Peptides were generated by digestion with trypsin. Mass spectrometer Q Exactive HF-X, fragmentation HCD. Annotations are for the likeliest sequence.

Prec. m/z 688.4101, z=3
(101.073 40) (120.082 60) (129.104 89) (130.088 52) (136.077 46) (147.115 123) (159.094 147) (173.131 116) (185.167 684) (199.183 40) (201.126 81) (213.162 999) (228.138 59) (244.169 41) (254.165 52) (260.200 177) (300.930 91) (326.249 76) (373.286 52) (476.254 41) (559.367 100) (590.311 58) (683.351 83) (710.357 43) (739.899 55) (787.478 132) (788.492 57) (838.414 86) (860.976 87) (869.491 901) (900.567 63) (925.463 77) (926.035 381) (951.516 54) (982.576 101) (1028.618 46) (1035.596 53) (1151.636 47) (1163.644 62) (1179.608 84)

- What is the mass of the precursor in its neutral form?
  From (m/z − 1.00728) × 3 we get 2062.208 Da.

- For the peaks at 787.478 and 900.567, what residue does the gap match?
  The peaks are 113.089 apart, matching leucine or isoleucine (L/I) with residue mass 113.084.

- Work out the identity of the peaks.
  {"Imm-Q": 101.073, "y1-H2O": 129.104, "y1-NH3": 130.088, "y1": 147.115, "Imm-W": 159.094, "a2": 185.167, "b2": 213.162, "internal PR": 254.165, "y2": 260.200, "b3": 326.249, "y3": 373.286, "y4": 559.367, "internal PRPETE": 710.357, "y6": 787.478, "y14-NH3++": 860.976, "y14++": 869.491, "y7": 900.567, "y15++": 926.035, "y16++": 982.576, "y8": 1028.618, "b9": 1035.596}

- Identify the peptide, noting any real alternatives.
  #1 VLIPRPETEQLVEWILK (prob. 99%)